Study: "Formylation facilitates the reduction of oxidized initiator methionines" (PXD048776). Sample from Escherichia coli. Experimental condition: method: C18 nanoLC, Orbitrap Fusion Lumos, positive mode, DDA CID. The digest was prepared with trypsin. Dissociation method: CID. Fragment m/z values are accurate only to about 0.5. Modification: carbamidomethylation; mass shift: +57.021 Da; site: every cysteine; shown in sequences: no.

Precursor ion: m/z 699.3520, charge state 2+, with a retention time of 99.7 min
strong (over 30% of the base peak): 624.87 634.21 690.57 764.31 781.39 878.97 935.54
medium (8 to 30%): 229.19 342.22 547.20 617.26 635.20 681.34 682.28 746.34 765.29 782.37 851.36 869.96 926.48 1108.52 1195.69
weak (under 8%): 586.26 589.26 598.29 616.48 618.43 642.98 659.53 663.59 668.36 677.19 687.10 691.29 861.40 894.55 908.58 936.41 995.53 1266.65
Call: ITECLFSGSLSAL
Assignment confidence: 99%
Modifications: only the fixed ones
Elemental formula: C61H100N14O21S
Calculated monoisotopic mass: 1396.6908 Da
Precursor error: -1.0 ppm
Matched intensity: 53%
Cleavages seen: 8 of 12
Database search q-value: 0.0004
Protein: Tyrosine--tRNA ligase (tyrS, P0AGK0)
Location: 323-335
Peptide ends: one end was not made by the enzyme
Stretches of unproven order: I1-C4, A12-L13
Assigned peaks:
547.20,y6
589.26,a5
617.26,b5
618.43,b5+i
634.21,y7
635.20,y7+i
690.57,p-H2O²⁺
746.34,b6-H2O
764.31,b6
765.29,b6+i
781.39,y8
782.37,y8+i
851.36,b7
894.55,y9
908.58,b8
995.53,b9
1108.52,b10
1195.69,b11